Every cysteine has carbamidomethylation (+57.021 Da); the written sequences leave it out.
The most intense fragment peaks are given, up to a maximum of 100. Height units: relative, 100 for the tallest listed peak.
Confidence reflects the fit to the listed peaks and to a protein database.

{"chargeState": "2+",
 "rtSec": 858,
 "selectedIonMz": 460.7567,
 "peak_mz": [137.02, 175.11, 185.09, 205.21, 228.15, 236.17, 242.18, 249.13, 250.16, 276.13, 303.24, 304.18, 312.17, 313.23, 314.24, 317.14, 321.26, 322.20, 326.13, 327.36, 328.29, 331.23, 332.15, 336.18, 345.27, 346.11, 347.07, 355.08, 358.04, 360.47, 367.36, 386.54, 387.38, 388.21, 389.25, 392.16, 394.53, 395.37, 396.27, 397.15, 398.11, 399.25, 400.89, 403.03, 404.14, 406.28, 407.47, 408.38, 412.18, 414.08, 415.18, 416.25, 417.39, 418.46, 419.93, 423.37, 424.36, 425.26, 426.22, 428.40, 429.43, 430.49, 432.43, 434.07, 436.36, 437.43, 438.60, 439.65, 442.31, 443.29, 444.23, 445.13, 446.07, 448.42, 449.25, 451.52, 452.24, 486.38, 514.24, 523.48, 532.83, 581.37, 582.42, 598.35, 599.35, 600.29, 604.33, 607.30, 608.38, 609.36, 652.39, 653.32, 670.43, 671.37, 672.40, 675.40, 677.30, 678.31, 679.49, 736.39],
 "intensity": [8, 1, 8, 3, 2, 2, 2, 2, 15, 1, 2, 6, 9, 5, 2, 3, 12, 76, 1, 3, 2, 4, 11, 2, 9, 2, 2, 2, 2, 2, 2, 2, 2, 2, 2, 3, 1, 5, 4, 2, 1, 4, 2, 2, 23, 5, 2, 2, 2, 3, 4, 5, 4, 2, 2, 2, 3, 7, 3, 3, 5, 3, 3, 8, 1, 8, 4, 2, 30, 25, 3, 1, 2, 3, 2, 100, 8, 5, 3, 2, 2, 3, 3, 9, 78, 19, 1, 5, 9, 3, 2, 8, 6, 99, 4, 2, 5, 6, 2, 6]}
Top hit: LK(+8)AYDHR(+10)
Confidence in the match: firm
Formula: C28[13C]12H63N7[15N]6O11; Mass error: -0.7 ppm; Bond coverage: 5 of 6; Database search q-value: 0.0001; Order not shown by the fragments: Y4-D5
Ion assignments:
| m/z | ion |
|---|---|
| 185.09 | y_1 |
| 250.16 | b_2 |
| 321.26 | b_3 |
| 322.20 | y_2 |
| 404.14 | y_6++ |
| 451.52 | p-H2O++ |
| 581.37 | b_5-H2O |
| 599.35 | b_5 |
| 600.29 | y_4 |
| 653.32 | y_5-H2O |
| 671.37 | y_5 |
| 672.40 | y_5 isotope |
| 736.39 | b_6 |

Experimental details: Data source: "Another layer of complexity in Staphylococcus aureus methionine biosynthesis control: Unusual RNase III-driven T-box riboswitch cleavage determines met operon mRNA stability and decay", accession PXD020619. The origin of the sample is Staphylococcus aureus subsp. aureus str. Newman. Protease used: trypsin. These are CID spectra. Fragment tolerance: 0.5 m/z.